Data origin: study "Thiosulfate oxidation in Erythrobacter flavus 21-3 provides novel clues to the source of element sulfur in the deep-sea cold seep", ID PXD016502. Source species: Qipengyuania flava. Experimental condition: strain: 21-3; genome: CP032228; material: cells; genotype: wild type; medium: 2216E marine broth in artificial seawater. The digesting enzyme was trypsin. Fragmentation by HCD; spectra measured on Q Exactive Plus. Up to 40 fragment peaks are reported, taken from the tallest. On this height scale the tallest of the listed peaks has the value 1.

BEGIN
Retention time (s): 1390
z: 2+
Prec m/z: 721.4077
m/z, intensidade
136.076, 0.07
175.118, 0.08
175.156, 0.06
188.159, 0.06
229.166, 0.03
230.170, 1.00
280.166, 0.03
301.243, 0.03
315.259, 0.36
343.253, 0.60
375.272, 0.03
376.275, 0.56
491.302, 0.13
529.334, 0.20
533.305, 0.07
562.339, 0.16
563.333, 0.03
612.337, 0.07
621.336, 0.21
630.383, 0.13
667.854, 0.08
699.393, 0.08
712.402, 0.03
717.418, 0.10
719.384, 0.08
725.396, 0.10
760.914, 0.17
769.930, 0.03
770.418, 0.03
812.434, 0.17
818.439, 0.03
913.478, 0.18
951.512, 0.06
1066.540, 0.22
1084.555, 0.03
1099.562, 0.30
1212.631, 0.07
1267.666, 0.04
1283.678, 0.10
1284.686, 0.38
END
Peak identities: 136.076 imm. Y, 230.170 cleaved tag, 315.259 a1, 343.253 b1, 376.275 y1, 491.302 y2, 529.334 b2, 562.339 y3, 630.383 b3, 712.402 parent-18^2, 717.418 b4, 725.396 y4, 812.434 y5, 913.478 y6, 951.512 b6, 1066.540 b7, 1099.562 y7
Ranking:
* [TMT6plex]-IWTSYADK[TMT6plex]	very strong
Mods: a TMT 6/10/11-plex tag on the N-terminus and a TMT 6/10/11-plex tag on K8 | Precursor mass error: -0.7 ppm | Bond coverage: 7 of 7